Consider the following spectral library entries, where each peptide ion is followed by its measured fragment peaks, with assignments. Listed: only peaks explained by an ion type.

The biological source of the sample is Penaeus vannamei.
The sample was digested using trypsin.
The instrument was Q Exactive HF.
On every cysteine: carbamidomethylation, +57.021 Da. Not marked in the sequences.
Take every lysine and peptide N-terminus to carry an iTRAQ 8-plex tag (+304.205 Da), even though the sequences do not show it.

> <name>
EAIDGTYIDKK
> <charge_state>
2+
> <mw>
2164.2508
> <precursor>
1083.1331
305.209(33) (tag ion)|406.256(7) (a1)
434.252(100) (b1)|451.315(39) (y1)
477.296(9) (a2)|505.289(70) (b2)
590.383(11) (a3)|618.374(39) (b3)
716.935(7) (y7++)|733.401(89) (b4)
790.423(9) (b5)|857.977(7) (b10++)
866.504(8) (y10++)|873.470(7) (b6-H2O)
883.613(68) (y2)|891.473(13) (b6)
998.643(16) (y3)|1054.534(10) (b7)
1074.127(15) (p-H2O++)|1111.727(8) (y4)
1167.610(12) (b8)|1282.647(39) (b9)
1432.856(33) (y7)|1547.892(12) (y8)
1660.985(7) (y9)|1731.994(12) (y10)
Estimated probability: 99%

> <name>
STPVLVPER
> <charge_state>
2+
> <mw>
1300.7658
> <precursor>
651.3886
175.119(100) (y1)|305.209(29) (tag ion)
310.211(10) (int(PVL))|384.188(47) (y3-NH3)
392.242(37) (b1)|401.213(51) (y3)
475.279(26) (b2-H2O)|493.289(32) (b2)
500.282(13) (y4)|613.364(14) (y5)
642.388(27) (p-H2O++)|689.412(21) (b4)
802.500(31) (b5)|809.489(87) (y7)
901.561(22) (b6)|910.538(36) (y8)
Estimated probability: 99%

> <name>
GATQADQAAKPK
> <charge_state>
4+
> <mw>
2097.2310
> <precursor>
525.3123
101.071(33) (imm Q)|274.688(25) (y2++)
305.209(51) (tag ion)|315.129(11) (int(QAD))
362.230(44) (b1)|405.275(11) (a2)
433.269(62) (b2)|451.316(46) (y1)
490.840(13) (y3++)|516.312(36) (b3-H2O)
534.316(23) (b3)|548.369(100) (y2)
561.874(23) (y5++)|617.395(15) (y6-NH3++)
662.376(34) (b4)|733.407(20) (b5)
848.443(15) (b6)
Estimated probability: 99%